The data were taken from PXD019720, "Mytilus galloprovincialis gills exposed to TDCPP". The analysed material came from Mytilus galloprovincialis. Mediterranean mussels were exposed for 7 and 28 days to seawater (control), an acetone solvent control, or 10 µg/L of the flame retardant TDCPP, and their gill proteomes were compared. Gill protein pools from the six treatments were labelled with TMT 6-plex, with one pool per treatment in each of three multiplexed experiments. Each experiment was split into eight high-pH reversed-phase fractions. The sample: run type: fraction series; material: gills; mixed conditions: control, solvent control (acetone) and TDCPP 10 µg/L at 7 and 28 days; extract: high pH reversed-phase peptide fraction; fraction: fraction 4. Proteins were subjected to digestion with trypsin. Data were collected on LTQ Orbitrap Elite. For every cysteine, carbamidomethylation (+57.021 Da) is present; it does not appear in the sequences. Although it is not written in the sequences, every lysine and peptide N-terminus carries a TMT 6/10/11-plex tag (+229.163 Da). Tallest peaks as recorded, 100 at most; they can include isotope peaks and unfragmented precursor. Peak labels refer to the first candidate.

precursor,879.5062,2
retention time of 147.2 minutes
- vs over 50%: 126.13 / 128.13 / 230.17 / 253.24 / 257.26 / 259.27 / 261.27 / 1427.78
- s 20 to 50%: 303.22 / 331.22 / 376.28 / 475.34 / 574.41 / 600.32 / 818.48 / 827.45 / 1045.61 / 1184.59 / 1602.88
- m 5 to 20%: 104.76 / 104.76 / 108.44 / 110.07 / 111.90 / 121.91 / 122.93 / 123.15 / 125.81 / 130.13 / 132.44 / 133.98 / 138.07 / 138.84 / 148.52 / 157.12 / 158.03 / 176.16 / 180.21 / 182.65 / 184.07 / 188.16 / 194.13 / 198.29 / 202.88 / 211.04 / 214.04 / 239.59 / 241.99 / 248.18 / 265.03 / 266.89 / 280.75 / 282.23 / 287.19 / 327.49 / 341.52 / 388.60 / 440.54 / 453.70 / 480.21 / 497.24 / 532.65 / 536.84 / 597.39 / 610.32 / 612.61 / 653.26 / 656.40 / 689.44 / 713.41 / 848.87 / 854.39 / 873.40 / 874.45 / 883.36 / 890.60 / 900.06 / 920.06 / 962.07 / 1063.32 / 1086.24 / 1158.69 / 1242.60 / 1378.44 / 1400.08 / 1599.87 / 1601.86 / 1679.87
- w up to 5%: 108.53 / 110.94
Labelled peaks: 126.13 reporter, 128.13 reporter, 130.13 reporter, 230.17 intact tag, 303.22 a1, 331.22 b1, 376.28 y1, 475.34 y2, 497.24 internal PGDIN, 574.41 y3, 600.32 b4, 610.32 internal PGDINI, 689.44 y4, 713.41 b5, 818.48 y5, 827.45 b6, 1045.61 y7, 1158.69 y8, 1184.59 b9, 1427.78 y11
Peptide matches: {"TPGDINIEDVVK": "99%"}
Modifications: only the fixed ones
Elemental formula: C72[13C]8H134N16[15N]2O25
Calculated monoisotopic mass: 1756.9977 Da
Mass error: +0.1 ppm
Intensity explained: 41%
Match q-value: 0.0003